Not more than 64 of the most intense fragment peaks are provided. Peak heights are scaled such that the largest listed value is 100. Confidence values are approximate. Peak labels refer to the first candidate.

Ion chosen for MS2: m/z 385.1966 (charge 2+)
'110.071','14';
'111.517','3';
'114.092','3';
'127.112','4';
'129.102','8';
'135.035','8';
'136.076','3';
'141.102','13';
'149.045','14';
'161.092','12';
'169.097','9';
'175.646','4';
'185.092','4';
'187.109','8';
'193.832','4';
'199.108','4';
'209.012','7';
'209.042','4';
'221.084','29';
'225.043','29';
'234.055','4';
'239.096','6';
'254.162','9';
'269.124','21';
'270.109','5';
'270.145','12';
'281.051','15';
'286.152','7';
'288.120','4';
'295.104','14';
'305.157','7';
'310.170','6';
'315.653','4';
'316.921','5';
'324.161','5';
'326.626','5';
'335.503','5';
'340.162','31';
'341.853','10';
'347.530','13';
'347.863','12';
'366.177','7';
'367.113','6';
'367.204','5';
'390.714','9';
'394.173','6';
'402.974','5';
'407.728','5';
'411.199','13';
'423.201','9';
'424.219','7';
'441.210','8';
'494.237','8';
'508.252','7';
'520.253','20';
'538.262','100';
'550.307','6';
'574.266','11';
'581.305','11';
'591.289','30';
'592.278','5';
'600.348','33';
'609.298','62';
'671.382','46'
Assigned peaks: 161.092 (y2), 199.108 (b2), 269.124 (PGN internal), 270.145 (b3), 340.162 (APGN internal), 411.199 (PGNAA internal), 424.219 (b5), 508.252 (PAPGNA internal), 520.253 (b6-H2O), 538.262 (b6), 581.305 (a7), 591.289 (b7-H2O), 592.278 (b7-NH3), 609.298 (b7)
Leading candidate: TPAPGNAAA - 99%
Mods: none | Molecular formula: C32H52N10O12 | Mass error: +2.6 ppm | Explained intensity: 42% | Protein's organism: Homo sapiens | Neutral mass: 768.379 Da | Residues whose order the peaks leave open: T1-P2, P4-G5

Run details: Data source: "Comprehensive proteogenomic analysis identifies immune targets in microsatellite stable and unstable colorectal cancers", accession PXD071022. Organism(s): Homo sapiens. Experimental condition: material: primary tumor tissue (large intestine); clinical group: mucinous adenocarcinoma; extract: HLA class I peptides (W6/32 immunoprecipitation). These are peptides measured without any protease digest. The measurements were made on Orbitrap Ascend.